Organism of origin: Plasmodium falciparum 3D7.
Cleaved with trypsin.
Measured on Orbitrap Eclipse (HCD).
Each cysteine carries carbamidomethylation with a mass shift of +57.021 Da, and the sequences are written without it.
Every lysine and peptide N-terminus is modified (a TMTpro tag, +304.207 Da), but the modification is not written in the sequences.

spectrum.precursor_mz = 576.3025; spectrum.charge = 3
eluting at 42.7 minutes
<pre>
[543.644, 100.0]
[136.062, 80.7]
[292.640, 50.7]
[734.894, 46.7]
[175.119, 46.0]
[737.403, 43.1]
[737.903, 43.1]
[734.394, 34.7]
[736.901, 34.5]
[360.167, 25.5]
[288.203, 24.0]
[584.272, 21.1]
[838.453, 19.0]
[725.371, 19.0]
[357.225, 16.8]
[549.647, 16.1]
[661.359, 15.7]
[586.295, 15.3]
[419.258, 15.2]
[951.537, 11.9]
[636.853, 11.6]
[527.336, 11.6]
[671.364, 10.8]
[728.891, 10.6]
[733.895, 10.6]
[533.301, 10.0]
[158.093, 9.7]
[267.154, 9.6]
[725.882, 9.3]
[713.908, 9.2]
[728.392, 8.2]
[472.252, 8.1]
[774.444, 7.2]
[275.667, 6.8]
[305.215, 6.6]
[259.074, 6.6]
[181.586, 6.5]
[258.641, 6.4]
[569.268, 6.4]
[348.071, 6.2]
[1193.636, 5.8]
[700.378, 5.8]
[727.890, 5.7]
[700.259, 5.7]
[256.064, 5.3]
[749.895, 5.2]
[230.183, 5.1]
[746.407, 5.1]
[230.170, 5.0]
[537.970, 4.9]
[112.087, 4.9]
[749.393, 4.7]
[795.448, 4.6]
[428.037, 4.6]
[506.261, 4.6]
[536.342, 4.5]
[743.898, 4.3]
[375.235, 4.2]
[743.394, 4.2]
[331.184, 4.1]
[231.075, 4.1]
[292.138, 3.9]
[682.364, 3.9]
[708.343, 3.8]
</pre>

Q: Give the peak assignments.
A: 175.119 -> y1, 288.203 -> y2, 419.258 -> b1, 533.301 -> b2, 661.359 -> b3, 774.444 -> b4, 636.853 -> b8++, 158.093 -> y1-NH3, 357.225 -> y3-H3PO4, 472.252 -> y4-H3PO4, 586.295 -> y5-H3PO4, 671.364 -> b9-H3PO4++, 543.644 -> p-H3PO4+++, 112.087 -> imm R-NH3, 305.215 -> cleaved tag

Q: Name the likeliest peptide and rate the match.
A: {"NNQLIRNDS[Phospho]LR": "very strong"}